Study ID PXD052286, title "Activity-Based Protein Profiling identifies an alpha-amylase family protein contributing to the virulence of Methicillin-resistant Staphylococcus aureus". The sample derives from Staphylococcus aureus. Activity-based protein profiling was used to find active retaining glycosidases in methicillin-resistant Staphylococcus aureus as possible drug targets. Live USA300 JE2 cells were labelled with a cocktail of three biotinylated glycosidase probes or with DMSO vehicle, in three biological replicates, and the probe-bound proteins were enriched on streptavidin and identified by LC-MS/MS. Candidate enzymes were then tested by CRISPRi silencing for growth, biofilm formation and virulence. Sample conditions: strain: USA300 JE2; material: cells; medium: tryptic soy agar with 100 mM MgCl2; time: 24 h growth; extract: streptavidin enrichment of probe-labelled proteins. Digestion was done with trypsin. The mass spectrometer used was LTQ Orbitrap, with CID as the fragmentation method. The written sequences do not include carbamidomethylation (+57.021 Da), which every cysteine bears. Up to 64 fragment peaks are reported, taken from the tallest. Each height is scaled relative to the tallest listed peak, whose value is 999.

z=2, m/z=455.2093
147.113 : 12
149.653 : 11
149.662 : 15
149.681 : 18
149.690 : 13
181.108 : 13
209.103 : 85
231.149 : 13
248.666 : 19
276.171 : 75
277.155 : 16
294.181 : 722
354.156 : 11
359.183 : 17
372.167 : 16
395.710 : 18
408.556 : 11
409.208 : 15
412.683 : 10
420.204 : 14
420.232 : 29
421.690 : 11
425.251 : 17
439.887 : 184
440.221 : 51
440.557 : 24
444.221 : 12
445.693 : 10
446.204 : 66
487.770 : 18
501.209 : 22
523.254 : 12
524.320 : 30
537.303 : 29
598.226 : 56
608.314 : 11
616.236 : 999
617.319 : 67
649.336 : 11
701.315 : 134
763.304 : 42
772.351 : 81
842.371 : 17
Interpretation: HAYEDFK
Match confidence: 99%
Mods: none | Molecular formula: C42H56N10O13 | Matched intensity: 77% | Bonds covered: 6 of 6 | From protein: Signal transduction protein TRAP (traP, Q7A2Q4) | Location: 124-130 | Measured neutral mass: 908.404 Da
Peak labels: y1 (147.113), y2 (294.181), y3 (409.208), y5 (701.315), y6 (772.351), b2 (209.103), b3 (372.167), b4 (501.209), b5 (616.236), b6 (763.304), y2-H2O (276.171), y2-NH3 (277.155), b3-H2O (354.156), b5-H2O (598.226), a2 (181.108), precursor-H2O^2 (446.204)